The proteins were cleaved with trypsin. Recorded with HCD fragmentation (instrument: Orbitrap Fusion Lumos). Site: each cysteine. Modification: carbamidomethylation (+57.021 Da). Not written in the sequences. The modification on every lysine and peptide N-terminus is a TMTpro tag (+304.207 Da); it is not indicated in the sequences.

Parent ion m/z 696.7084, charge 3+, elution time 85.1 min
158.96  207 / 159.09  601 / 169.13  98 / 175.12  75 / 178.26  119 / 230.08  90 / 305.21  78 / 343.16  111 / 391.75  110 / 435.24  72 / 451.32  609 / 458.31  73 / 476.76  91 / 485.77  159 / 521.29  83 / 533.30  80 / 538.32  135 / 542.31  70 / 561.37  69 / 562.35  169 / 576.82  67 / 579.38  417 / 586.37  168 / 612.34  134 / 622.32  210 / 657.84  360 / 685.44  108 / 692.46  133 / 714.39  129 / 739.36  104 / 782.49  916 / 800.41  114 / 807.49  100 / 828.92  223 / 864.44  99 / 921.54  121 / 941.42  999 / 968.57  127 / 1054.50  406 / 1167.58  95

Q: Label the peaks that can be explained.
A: 451.32 -> y1; 579.38 -> y2; 692.46 -> y3; 807.49 -> y4; 921.54 -> y5; 521.29 -> b2; 739.36 -> b3; 941.42 -> b5; 1054.50 -> b6; 1167.58 -> b7; 561.37 -> y2-18; 562.35 -> y2-17; 230.08 -> ND internal; 343.16 -> LND internal; 159.09 -> imm. W; 305.21 -> tag ion

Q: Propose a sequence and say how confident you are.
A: SEW[+31.9898]SDLLNDLQK, fairly high, 90%

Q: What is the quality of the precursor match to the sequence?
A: Error +0.1 ppm vs. calculated m/z 696.7083.